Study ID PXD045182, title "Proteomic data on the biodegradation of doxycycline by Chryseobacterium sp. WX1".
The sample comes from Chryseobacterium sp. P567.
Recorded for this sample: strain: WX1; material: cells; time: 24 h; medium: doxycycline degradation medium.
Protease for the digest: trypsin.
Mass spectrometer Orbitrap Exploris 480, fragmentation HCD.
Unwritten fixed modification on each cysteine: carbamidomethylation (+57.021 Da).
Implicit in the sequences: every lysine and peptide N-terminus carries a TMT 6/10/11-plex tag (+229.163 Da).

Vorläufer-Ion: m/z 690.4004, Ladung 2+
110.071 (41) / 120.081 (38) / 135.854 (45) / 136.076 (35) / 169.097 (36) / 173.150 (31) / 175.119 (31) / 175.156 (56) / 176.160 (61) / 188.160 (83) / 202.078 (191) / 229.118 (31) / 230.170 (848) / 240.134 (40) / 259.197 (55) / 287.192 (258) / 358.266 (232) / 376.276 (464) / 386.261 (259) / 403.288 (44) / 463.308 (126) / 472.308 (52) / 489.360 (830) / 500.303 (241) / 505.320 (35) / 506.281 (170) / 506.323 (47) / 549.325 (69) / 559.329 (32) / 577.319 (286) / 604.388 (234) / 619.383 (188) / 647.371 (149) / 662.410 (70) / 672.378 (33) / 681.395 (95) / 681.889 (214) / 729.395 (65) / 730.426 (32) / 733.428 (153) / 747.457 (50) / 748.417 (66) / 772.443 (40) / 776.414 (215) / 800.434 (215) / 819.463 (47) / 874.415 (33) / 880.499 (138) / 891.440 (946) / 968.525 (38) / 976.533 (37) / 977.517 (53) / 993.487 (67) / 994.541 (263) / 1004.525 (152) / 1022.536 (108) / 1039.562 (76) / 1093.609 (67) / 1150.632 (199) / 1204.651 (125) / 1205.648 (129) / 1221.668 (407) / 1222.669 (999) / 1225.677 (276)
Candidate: GVNFEDLK - 0.99
Calculated mass: 1378.7862 Da; Error: +0.0 ppm; Explained intensity: 57%; Backbone bonds with an ion: 7 of 7; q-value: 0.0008; Precursor neutral mass: 1378.786 Da; Stretches of unproven order: none
What each peak is: 376.276: y1; 489.360: y2; 604.388: y3; 733.428: y4; 880.499: y5; 994.541: y6; 1093.609: y7; 287.192: b1; 386.261: b2; 500.303: b3; 647.371: b4; 776.414: b5; 891.440: b6; 1004.525: b7; 976.533: y6-H2O; 977.517: y6-NH3; 874.415: b6-NH3; 259.197: a1; 358.266: a2; 472.308: a3; 748.417: a5; 681.395: parent-H2O++; 681.889: parent-NH3++; 229.118: internal DL; 120.081: immonium F; 230.170: tag ion